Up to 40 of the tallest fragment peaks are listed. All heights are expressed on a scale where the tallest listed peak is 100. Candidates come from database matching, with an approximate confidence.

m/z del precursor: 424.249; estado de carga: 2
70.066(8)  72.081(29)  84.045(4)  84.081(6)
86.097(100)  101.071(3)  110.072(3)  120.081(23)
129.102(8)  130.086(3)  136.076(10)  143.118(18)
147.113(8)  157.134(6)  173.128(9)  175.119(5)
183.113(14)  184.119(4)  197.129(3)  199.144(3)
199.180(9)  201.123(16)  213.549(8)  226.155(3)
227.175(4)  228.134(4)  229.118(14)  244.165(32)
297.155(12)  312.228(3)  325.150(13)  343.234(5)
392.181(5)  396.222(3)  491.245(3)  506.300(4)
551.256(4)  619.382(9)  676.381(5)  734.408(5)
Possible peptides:
  LDLYVPK | secure
Modifications: none | Intensity explained: 63% | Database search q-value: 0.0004 | Protein: Alpha/beta hydrolase fold-3 domain-containing protein (CNAG_03564, J9VR84) | Organism: Cryptococcus neoformans
Explained peaks: 147.113 = y_1 +K | 244.165 = y_2 +P | 343.234 = y_3 +V | 506.300 = y_4 +Y | 619.382 = y_5 +L | 734.408 = y_6 +D | 229.118 = b_2 +LD | 129.102 = y_1-H2O | 130.086 = y_1-NH3 | 226.155 = y_2-H2O | 201.123 = a_2 | 197.129 = VP internal | 392.181 = DLY internal | 70.066 = Imm-P | 72.081 = Imm-V | 84.081 = Imm-K-NH3 | 86.097 = Imm-L/I | 136.076 = Imm-Y

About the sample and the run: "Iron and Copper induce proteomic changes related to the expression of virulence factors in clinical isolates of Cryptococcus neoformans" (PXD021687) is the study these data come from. The sample derives from Cryptococcus neoformans VNI. Sample details: strain: clinical isolate 2807 (VNI); material: cytoplasmic protein extract of yeast cells; medium: minimal medium. Peptides were generated by digestion with trypsin. Note that the instrument was Q Exactive HF.